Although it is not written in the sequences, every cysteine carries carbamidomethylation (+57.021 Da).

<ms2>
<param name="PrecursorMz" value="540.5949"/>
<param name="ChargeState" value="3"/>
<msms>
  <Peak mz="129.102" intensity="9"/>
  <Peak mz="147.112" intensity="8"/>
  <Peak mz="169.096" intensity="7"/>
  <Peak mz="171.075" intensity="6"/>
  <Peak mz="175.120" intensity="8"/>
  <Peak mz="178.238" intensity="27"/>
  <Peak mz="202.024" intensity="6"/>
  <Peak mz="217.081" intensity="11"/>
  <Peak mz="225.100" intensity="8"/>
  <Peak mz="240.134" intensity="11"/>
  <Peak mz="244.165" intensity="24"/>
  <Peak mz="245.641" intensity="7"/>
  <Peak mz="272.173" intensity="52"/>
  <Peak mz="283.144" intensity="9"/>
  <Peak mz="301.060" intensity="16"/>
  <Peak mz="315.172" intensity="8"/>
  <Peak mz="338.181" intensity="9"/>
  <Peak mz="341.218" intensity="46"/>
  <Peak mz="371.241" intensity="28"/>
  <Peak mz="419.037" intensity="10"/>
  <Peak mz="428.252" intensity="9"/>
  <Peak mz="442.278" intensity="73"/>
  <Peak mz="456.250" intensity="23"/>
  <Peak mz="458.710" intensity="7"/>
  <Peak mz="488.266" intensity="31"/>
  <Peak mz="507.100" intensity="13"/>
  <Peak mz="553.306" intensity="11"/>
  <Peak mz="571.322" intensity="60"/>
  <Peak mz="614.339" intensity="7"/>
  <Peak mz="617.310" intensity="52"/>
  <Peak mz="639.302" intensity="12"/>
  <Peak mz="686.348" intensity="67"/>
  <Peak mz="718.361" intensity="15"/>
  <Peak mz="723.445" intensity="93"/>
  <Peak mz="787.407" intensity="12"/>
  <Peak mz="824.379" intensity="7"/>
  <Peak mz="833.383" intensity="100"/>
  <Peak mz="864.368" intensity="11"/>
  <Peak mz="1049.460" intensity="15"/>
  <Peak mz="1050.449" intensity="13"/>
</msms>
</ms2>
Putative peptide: RLSMETDTDEAVPR (99%)
Mods: none; Formula: C65H110N20O26S; Matched intensity: 56%; Bond coverage: 10 of 13; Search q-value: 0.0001; Neutral mass: 1618.763 Da
Assignments: y1 (175.120), int. TD (217.081), y2 (272.173), y3 (371.241), y4 (442.278), b8-H2O^2+ (458.710), b4 (488.266), y5-H2O (553.306), y5 (571.322), b5 (617.310), y6 (686.348), b6 (718.361), b7 (833.383), b9 (1049.460)

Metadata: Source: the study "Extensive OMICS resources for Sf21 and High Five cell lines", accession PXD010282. The study's record names Spodoptera frugiperda and Trichoplusia ni. Sample details: strain: High Five; material: cells; extract: tryptic peptides, high pH reversed-phase prefractionated; method: MaxQuant Andromeda peak list, HCD FTMS. Proteolysis: trypsin. Fragment peaks have been charge-reduced to 1+ wherever their charge could be determined.